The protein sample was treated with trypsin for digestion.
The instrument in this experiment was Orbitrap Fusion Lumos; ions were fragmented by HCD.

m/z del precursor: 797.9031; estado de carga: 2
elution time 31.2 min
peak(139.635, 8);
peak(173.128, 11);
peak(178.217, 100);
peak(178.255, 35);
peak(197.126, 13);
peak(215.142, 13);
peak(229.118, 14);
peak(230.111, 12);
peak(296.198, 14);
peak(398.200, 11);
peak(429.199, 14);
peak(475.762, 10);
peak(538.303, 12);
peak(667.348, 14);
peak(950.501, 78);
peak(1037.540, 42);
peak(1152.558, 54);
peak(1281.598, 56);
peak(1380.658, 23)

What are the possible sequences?
#1 LTVEDSPSVEYVTR	99%

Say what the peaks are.
mz,ion
538.303,y4
667.348,y5
950.501,y8
475.762,y8++
1037.540,y9
1152.558,y10
1281.598,y11
1380.658,y12
215.142,b2
197.126,b2-H2O
296.198,b3-H2O
229.118,int(VE)

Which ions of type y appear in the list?
y4, y5, y8, y9, y10, y11 and y12.

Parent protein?
Uncharacterized protein (I4F81_009075, A0ACC3C9E3, Pyropia yezoensis), residues 98 to 111.

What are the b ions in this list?
b2.

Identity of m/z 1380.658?
You are looking at y12 at m/z 1380.658, which corresponds to the last 12 residues (VEDSPSVEYVTR), charge 1+.